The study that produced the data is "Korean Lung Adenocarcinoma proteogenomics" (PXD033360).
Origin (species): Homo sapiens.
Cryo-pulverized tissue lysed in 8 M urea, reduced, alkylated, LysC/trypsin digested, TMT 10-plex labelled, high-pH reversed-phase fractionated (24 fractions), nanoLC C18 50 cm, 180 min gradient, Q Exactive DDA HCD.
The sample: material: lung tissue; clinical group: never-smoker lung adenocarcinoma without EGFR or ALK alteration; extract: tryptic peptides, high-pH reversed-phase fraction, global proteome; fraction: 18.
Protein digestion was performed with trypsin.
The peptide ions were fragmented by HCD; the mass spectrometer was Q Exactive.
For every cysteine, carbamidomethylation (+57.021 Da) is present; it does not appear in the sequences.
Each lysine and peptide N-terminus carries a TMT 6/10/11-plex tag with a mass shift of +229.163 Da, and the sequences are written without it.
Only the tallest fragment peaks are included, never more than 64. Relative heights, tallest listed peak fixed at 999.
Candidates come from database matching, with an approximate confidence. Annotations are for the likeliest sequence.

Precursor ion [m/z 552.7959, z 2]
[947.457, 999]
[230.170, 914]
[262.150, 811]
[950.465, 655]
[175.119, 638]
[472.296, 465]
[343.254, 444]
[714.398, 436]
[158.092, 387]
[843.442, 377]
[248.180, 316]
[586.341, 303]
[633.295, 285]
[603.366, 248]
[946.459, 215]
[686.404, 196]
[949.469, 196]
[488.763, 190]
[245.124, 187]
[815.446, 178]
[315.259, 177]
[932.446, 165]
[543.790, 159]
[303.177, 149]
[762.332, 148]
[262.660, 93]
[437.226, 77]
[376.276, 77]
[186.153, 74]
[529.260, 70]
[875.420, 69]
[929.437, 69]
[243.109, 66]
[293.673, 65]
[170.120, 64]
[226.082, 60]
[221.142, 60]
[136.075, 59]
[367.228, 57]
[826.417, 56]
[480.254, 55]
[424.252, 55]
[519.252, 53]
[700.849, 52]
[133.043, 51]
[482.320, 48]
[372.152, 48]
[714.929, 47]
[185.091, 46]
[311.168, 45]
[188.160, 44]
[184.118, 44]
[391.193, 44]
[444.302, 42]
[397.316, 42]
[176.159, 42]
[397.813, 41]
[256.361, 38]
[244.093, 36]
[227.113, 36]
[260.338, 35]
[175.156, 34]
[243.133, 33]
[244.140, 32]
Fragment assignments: 175.119 is y(1); 262.150 is y(2); 391.193 is y(3); 519.252 is y(4); 633.295 is y(5); 762.332 is y(6); 343.254 is b(1); 472.296 is b(2); 586.341 is b(3); 714.398 is b(4); 843.442 is b(5); 158.092 is y(1)-NH3; 244.140 is y(2)-H2O; 245.124 is y(2)-NH3; 826.417 is b(5)-NH3; 315.259 is a(1); 444.302 is a(2); 686.404 is a(4); 815.446 is a(5); 543.790 is p-H2O(2+); 226.082 is int(EN-H2O); 243.109 is int(NQ); 244.093 is int(EN); 372.152 is int(ENQ); 230.170 is tag ion
Top candidate: LENQESR [almost certain]
PTMs: only the fixed ones; Molecular formula: C42[13C]4H78N13[15N]O17; Share of listed intensity explained: 58%; Bond coverage: 6 of 6; Protein match: Rho GTPase-activating protein 26 (ARHGAP26, Q9UNA1)